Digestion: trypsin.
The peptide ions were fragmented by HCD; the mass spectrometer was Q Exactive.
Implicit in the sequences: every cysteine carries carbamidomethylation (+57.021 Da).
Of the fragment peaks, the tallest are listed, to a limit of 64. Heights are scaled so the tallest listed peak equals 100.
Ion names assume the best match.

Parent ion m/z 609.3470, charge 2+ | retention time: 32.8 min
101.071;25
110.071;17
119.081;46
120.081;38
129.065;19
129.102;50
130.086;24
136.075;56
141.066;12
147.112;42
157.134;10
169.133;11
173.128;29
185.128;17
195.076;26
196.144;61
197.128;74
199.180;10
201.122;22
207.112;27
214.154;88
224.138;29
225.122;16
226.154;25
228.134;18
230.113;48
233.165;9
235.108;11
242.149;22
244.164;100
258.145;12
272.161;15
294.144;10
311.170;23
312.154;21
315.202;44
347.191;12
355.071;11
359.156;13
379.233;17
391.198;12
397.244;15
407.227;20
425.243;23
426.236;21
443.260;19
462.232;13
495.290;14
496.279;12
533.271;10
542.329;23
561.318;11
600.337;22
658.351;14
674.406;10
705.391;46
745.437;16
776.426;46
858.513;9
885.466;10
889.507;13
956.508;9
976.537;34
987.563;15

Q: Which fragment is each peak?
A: 147.112 [y1]; 244.164 [y2]; 315.202 [y3]; 443.260 [y4]; 542.329 [y5]; 705.391 [y6]; 776.426 [y7]; 889.507 [y8]; 976.537 [y9]; 242.149 [b2]; 129.102 [y1-H2O]; 130.086 [y1-NH3]; 226.154 [y2-H2O]; 426.236 [y4-NH3]; 224.138 [b2-H2O]; 225.122 [b2-NH3]; 311.170 [b3-H2O]; 312.154 [b3-NH3]; 495.290 [b5-H2O]; 496.279 [b5-NH3]; 658.351 [b6-H2O]; 956.508 [b9-H2O]; 101.071 [a1]; 214.154 [a2]; 600.337 [precursor-H2O++]; 157.134 [internal-LA-CO]; 173.128 [internal-LS-CO]; 185.128 [internal-LA]; 201.122 [internal-LS]; 207.112 [internal-AY-CO]; 228.134 [internal-VQ]; 235.108 [internal-AY]; 272.161 [internal-SLA]; 391.198 [internal-YVQ]; 462.232 [internal-AYVQ]; 136.075 [immonium Y]

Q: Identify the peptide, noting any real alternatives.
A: QLSLAYVQAPK
P(correct): 0.99
Runners-up: none

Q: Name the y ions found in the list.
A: y1, y2, y3, y4, y5, y6, y7, y8 and y9.

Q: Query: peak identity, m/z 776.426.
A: Ion: y7. m/z: 776.426. Corresponds to the last 7 residues (AYVQAPK), charge 1+.

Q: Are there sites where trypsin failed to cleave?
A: No site was missed.

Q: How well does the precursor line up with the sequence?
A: By calculation the m/z is 609.3481, which means an error of -1.7 ppm.